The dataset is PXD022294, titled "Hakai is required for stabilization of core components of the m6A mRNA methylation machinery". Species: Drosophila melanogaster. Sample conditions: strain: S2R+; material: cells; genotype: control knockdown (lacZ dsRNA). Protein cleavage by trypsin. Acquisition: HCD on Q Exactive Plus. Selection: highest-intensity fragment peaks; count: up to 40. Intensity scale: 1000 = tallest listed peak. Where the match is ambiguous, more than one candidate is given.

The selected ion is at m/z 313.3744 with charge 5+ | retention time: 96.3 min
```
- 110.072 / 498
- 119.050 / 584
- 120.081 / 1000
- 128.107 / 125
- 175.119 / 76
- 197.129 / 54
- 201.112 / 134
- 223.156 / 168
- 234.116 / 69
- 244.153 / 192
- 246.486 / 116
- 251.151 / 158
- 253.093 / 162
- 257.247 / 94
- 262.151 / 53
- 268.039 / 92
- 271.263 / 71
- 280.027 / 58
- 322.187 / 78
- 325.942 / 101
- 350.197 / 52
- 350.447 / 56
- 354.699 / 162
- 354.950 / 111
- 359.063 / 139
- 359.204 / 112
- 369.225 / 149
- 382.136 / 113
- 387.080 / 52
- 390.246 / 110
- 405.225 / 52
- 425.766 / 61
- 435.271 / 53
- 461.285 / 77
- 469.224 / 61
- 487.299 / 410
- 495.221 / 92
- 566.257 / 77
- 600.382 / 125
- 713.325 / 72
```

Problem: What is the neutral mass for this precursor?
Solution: Evaluating 5 × (m/z − 1.00728) gives 1561.836 Da.

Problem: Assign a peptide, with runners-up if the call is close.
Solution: FDHEIAIHIPSRK (confidence 99%)

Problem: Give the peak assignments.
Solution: immonium H 110.07 | immonium F 120.08 | int IH-28 223.16 | y4^2 244.15 | y6^3 246.49 | int IH 251.15 | int DH 253.09 | int AIH 322.19 | y6^2 369.23 | int DHE 382.14 | y3 390.25 | y7^2 425.77 | int IAIH 435.27 | y8^2 461.29 | y4 487.30 | int DHEI 495.22 | y5 600.38 | b6 713.33

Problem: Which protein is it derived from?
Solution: Smallminded, isoform A (smid, Q9VS62), residues 412 to 424.

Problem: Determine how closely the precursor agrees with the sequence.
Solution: Expected m/z 313.3746; deviation -0.6 ppm.

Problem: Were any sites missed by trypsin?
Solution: Total missed: 1 (after R12).

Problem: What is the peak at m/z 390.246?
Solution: The signal at m/z 390.246 corresponds to y3, namely the last 3 residues (SRK), charge 1+.